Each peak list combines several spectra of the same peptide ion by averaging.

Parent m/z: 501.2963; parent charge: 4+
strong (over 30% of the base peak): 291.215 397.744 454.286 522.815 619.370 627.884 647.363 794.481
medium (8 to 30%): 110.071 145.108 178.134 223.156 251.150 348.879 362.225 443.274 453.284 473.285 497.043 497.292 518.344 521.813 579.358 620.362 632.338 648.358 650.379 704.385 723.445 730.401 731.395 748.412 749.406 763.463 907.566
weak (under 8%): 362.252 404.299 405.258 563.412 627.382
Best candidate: [iTRAQ4plex]-ALNGFTPLHIAC[Carbamidomethyl]K[iTRAQ4plex]K[iTRAQ4plex] - 99%
Chemical formula: C83[13C]9H152N23[15N]3O21S; Monoisotopic mass: 2001.1559 Da; Bond coverage: 10 of 13; Order not fixed by the main ion series: A1-N3, G4-F5
Interpreted peaks: 291.215 [y1], 563.412 [y2], 723.445 [y3], 362.225 [y3++], 794.481 [y4], 397.744 [y4++], 907.566 [y5], 454.286 [y5++], 522.815 [y6++], 348.879 [y6+++], 579.358 [y7++], 627.884 [y8++], 443.274 [b3], 647.363 [b5], 748.412 [b6], 619.370 [y8-NH3++], 730.401 [b6-H2O], 497.043 [prec-NH3++++], 223.156 [int. LH-CO], 251.150 [int. LH], 110.071 [immonium H], 145.108 [whole tag], 497.292 [prec-NH3++++ isotope], 648.358 [b5 isotope], 731.395 [b6-H2O isotope], 749.406 [b6 isotope]

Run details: The sample material stems from Plasmodium falciparum. Dissociation method: HCD.